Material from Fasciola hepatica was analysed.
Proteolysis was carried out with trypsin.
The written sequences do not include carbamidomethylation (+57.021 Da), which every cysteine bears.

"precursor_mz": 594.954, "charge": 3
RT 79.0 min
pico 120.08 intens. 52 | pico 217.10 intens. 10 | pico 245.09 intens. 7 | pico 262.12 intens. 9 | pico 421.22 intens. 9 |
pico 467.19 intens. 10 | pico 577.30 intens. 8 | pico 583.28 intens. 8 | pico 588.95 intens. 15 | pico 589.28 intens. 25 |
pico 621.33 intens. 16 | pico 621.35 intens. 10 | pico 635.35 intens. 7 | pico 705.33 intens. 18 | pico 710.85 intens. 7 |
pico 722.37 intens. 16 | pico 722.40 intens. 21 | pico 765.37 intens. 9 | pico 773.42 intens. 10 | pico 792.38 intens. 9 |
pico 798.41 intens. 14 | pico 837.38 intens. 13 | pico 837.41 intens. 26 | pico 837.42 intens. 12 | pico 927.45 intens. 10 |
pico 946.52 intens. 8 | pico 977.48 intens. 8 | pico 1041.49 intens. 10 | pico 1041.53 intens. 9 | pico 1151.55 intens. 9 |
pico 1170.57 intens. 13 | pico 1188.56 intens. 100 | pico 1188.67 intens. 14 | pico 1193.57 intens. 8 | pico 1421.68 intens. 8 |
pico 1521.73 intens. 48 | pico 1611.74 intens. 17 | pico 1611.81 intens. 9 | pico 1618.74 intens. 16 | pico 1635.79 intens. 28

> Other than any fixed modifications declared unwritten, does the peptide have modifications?
The answer is no.

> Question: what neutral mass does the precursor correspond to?
1781.840 Da, found by subtracting 1.00728 from the m/z and multiplying the difference by 3.

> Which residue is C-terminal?
Lysine, i.e. K.

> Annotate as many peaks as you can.
immonium F at 120.08, b2-17 at 245.09, b2 at 262.12, prec-18^3+ at 588.95, prec-17^3+ at 589.28, y5 at 635.35, y11^2+ at 710.85, y6 at 798.41, y7 at 927.45, y9 at 1193.57, y12 at 1521.73, b13-18 at 1618.74, y13 at 1635.79

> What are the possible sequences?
{"FNTNLEHEYINNFK": 0.99}

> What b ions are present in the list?
b2.